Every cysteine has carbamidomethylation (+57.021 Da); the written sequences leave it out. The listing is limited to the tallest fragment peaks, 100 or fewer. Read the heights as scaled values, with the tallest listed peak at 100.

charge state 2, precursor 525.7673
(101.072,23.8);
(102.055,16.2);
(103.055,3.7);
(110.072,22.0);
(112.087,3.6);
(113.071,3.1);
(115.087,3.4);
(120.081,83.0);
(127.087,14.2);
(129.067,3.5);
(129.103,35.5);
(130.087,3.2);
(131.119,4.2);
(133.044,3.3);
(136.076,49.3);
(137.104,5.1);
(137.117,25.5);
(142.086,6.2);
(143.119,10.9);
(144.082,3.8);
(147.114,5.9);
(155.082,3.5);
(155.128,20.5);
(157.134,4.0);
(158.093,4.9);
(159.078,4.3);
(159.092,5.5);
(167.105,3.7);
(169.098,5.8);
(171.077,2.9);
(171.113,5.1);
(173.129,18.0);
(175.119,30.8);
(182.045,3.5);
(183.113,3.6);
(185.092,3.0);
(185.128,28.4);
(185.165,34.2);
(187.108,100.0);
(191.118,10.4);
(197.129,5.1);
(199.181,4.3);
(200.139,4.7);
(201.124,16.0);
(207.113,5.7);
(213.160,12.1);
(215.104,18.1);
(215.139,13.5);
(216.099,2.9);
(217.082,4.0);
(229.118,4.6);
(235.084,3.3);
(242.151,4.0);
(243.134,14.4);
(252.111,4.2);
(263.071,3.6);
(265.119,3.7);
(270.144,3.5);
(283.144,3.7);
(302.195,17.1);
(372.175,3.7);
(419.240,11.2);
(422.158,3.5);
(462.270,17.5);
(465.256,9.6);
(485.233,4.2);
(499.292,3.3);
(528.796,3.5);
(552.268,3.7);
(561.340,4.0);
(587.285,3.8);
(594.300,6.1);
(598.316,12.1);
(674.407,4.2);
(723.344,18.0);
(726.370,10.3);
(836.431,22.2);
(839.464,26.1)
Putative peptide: DVIEEYFK(+8)
Est. probability: 90%
Also possible: n/a
Theoretical neutral mass: 1049.5161 Da | Matched intensity: 42% | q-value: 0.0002 | Residues the ladder does not order: D1-V2
Peak annotations: 187.108 [a2], 120.081 [F immonium], 136.076 [Y immonium], 137.117 [y1-H2O], 836.431 [y6], 155.128 [y1], 215.104 [b2], 723.344 [y5], 302.195 [y2], 102.055 [E immonium], 465.256 [y3], 594.300 [y4], 372.175 [int. IEE], 422.158 [int. EEY]

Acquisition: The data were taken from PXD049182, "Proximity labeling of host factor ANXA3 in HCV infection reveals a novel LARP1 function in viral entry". Sample details: organism: Homo sapiens; hepatitis C virus; strain: Huh7.5; material: cell lysate streptavidin pull-down; extract: biotinylated proteins, streptavidin enrichment, in-gel trypsin digest. Peptides were generated by digestion with trypsin. Mass spectrometer Q Exactive, fragmentation HCD.